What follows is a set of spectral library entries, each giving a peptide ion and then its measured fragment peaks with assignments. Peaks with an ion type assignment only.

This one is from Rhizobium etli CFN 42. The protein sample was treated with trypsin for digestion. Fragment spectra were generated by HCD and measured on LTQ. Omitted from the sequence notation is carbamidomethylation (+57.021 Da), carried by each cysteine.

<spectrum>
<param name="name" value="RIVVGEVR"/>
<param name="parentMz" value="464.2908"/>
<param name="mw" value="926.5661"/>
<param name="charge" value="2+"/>
<m_z>112.087 157.109 158.093 175.119 257.161 274.188 455.778 525.351 559.321 626.400 637.369 654.395 658.390 725.464 753.464 771.474</m_z>
<y>6.21 12.58 12.95 87.58 8.64 100.00 41.91 6.65 6.24 21.94 9.40 89.44 19.28 8.87 11.88 21.69</y>
<ann>"immonium R-NH3" "y1-H2O" "y1-NH3" "y1" "y2-NH3" "y2" "p-NH3^2" "b5" "y5" "a6" "b6-NH3" "b6" "y6" "a7" "b7" "y7"</ann>
</spectrum>
Chance of being right: 99%

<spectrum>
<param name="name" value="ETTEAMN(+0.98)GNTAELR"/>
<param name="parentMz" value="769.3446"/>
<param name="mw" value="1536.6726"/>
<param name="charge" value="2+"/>
<m_z>175.119 201.088 203.103 213.087 231.098 288.204 302.135 314.135 332.146 417.246 443.178 461.187 488.286 504.233 514.216 532.226 589.331 703.379 760.397 858.399 875.423 988.451 989.446 1006.464 1060.473 1077.502 1188.533 1206.543 1307.592</m_z>
<y>22.91 4.57 9.77 16.82 20.21 14.72 21.47 17.65 4.81 4.81 15.51 2.57 6.99 2.95 9.09 7.14 5.91 11.87 39.44 7.81 100.00 2.71 2.82 87.86 2.07 58.90 2.33 15.48 12.01</y>
<ann>"y1" "int. EA" "a2" "b2-H2O" "b2" "y2" "int. TEA" "b3-H2O" "b3" "y3" "b4-H2O" "b4" "y4" "a5" "b5-H2O" "b5" "y5" "y6" "y7" "y8-NH3" "y8" "y9-H2O" "y9-NH3" "y9" "y10-NH3" "y10" "y11-H2O" "y11" "y12"</ann>
</spectrum>
Chance of being right: 99%